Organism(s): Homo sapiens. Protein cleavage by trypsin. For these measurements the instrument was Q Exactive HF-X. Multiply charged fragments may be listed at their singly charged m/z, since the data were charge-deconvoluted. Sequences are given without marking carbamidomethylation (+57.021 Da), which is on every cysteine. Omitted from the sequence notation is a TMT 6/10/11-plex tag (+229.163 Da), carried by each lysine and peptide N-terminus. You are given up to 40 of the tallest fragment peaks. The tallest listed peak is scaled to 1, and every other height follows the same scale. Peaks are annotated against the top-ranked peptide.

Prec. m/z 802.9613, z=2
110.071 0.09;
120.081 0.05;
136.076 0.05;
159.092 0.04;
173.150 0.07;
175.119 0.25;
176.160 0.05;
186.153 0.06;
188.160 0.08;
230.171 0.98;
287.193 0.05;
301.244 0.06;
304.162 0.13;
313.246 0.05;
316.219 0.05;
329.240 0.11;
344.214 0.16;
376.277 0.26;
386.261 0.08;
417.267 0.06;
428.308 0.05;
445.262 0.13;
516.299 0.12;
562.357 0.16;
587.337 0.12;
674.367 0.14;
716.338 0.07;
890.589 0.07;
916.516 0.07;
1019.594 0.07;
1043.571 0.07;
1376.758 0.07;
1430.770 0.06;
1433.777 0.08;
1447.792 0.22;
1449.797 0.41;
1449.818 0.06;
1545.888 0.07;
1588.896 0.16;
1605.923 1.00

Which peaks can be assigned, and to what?
y1 +K (376.28); y2 +W (562.36); b1 +N (344.21); b2 +T (445.26); b3 +A (516.30); b4 +A (587.34); b5 +S (674.37); b8 +LQQ (1043.57); a1 (316.22); a2 (417.27); immonium W (159.09); tag ion (230.17)

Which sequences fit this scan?
NTAASLQQWK [99%]